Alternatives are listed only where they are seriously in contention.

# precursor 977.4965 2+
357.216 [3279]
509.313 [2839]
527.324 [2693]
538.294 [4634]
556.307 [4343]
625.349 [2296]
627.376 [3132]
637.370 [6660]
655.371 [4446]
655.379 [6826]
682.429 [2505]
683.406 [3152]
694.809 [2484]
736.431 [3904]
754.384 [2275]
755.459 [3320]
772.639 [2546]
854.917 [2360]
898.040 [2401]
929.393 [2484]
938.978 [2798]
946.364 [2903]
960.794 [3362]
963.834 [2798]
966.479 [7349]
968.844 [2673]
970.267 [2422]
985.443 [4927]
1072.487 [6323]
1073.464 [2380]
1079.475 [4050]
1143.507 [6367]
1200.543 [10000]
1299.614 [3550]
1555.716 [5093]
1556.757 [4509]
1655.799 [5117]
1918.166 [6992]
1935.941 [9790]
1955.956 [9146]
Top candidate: VTVVGAGAVGASC(cam)AEYIAMK (fairly high)
Modifications: carbamidomethylation on C13 | Formula: C84H140N22O27S2 | Calculated monoisotopic mass: 1952.9700 Da | Precursor mass error: +4.3 ppm | Cleavages seen: 9 of 19 | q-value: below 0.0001 | From protein: Malate dehydrogenase (D1631_07460, A0A3M7LBH1) | Residues: 3-22 | Taxon: Chryseobacterium nematophagum | Precursor neutral mass: 1952.978 Da
Peak annotations: [(357.216, "internal TVVG"), (509.313, "b6-H2O+"), (527.324, "b6+"), (625.349, "y5+"), (637.370, "b8-H2O+"), (655.379, "b8+"), (736.431, "b9-H2O+"), (754.384, "y6+"), (985.443, "y8+"), (1072.487, "y9+"), (1143.507, "y10+"), (1200.543, "y11+"), (1299.614, "y12+"), (1555.716, "y16+")]

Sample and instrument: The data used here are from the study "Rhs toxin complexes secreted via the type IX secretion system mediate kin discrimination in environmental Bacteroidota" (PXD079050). The sample originates from Chryseobacterium nematophagum. Experimental condition: material: culture supernatant (secreted proteins); time: overnight culture; extract: TCA precipitation. Protease used: trypsin. Recorded on timsTOF HT.